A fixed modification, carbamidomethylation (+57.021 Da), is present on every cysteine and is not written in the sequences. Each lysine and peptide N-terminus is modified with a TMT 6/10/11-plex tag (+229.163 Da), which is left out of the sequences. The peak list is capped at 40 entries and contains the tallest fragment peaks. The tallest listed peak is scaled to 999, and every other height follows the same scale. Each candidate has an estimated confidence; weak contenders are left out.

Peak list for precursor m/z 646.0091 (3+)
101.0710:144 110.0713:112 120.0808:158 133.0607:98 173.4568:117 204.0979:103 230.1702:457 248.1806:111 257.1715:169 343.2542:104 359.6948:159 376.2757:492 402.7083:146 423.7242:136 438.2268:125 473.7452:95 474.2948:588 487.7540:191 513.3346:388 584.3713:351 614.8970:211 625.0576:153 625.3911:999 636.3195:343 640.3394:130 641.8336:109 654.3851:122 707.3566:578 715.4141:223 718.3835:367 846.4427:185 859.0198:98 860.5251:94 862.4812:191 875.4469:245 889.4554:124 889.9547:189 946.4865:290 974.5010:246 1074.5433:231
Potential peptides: {"YQDAPAAQFMAHK": 0.99}
PTMs: only the fixed ones | Chemical formula: C82[13C]8H136N20[15N]2O23S | Calculated monoisotopic mass: 1935.0078 Da | Error: -1.2 ppm | Share of listed intensity explained: 48% | Bonds covered: 9 of 12 | Source protein: Kelch-like ECH-associated protein 1 (KEAP1, Q14145) | Residues: 85-97 | Organism: Homo sapiens | Neutral mass: 1935.005 Da | Order not shown by the fragments: Y1-D3, P5-A6
Interpreted peaks:
  376.2757 y1 +K
  513.3346 y2 +H
  257.1715 y2 2+
  584.3713 y3 +A
  715.4141 y4 +M
  862.4812 y5 +F
  636.3195 b3 +YQD
  707.3566 b4 +A
  875.4469 b6 +PA
  946.4865 b7 +A
  1074.5433 b8 +Q
  640.3394 precursor-NH3 3+
  101.0710 imm Q
  110.0713 imm H
  120.0808 imm F
  230.1702 tag ion

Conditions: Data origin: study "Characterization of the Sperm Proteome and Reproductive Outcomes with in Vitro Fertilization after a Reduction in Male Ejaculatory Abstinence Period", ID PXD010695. Material from Homo sapiens was analysed. Experimental condition: material: sperm from semen; clinical group: normal. Digestion of the proteins employed trypsin. Instrument = Orbitrap Fusion; fragmentation = HCD.